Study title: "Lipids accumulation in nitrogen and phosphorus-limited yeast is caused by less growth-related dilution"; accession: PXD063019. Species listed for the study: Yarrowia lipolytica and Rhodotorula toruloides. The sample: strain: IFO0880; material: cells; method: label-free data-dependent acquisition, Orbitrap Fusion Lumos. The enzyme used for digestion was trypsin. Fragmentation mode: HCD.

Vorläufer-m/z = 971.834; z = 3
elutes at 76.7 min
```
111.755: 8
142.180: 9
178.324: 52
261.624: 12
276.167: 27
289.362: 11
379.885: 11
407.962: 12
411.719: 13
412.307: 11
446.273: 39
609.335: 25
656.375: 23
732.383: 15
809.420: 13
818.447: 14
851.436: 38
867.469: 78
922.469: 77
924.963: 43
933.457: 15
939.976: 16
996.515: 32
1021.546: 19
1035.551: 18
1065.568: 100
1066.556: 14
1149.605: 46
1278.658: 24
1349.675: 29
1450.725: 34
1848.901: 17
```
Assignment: ALTDRVPNPTPMGITAENLANQYGITR [0.99]
Chemical formula: C125H205N37O41S
Calculated monoisotopic mass: 2912.4814 Da
Intensity explained: 78%
Measured neutral mass: 2912.480 Da
Order taken from the database: A1-V6, P7-N8, P9-T10, P11-I14, N21-Q22, G24-I25, T26-R27
Fragment ions: 1065.568: b10+, 867.469: b8+, 922.469: y8+, 1149.605: y10+, 924.963: y17++, 446.273: y4+, 851.436: y7+, 1450.725: y13+, 996.515: b19++, 1349.675: y12+, 276.167: y2+, 609.335: y5+, 1278.658: y11+, 656.375: b6+, 1035.551: y9+, 1848.901: y17+, 939.976: b18++, 732.383: b14++, 809.420: b16-H2O++